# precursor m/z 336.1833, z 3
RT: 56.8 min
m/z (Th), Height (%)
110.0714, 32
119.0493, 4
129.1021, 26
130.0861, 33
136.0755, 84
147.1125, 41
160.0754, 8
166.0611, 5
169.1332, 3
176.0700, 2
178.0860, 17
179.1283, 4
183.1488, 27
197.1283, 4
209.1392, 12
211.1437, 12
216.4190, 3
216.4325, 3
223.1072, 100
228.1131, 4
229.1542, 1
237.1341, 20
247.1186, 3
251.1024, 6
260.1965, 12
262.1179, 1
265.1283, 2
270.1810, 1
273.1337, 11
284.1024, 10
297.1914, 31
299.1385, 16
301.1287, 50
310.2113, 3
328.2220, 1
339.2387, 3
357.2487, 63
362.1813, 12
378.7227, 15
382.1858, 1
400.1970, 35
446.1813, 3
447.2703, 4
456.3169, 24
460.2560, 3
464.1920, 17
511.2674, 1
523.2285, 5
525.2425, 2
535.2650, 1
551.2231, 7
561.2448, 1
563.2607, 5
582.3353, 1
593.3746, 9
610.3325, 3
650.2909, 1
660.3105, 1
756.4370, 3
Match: SYYHVPIK
Posterior probability: 0.99
Alternative assignments: none found
PTMs: none
Precursor error: -0.3 ppm
Bonds covered: 7 of 7
From protein: Large ribosomal subunit protein bL25 (rplY, B9LA47)
Location: 96-103
Measured neutral mass: 1005.528 Da
Stretches of unproven order: none
Explained peaks: 223.1072 -> a2, 136.0755 -> imm. Y, 357.2487 -> y3, 301.1287 -> int(YH), 147.1125 -> y1, 400.1970 -> int(YHV), 130.0861 -> y1-NH3, 110.0714 -> imm. H, 297.1914 -> y5^2, 183.1488 -> int(PI-CO), 129.1021 -> y1-H2O, 456.3169 -> y4, 237.1341 -> int(HV), 464.1920 -> int(YYH), 378.7227 -> y6^2, 260.1965 -> y2, 209.1392 -> int(HV-CO), 211.1437 -> int(PI), 273.1337 -> int(YH-CO), 593.3746 -> y5, 551.2231 -> b4, 251.1024 -> b2, 563.2607 -> int(YYHV), 523.2285 -> a4, 197.1283 -> int(VP), 179.1283 -> y3^2, 447.2703 -> int(HVPI), 339.2387 -> y3-H2O, 756.4370 -> y6, 169.1332 -> int(VP-CO), 310.2113 -> int(VPI), 460.2560 -> y7^2, 650.2909 -> b5

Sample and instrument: The sample is from Nautilia sp. PV-1. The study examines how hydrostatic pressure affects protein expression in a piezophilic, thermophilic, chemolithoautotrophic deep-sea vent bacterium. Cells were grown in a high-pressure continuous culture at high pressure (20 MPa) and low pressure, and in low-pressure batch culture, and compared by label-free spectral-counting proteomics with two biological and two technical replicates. Recorded for this sample: strain: PV-1; material: cells; genome: NZ_CP026530. Protein digestion was performed with trypsin. Acquisition was done on Q Exactive HF.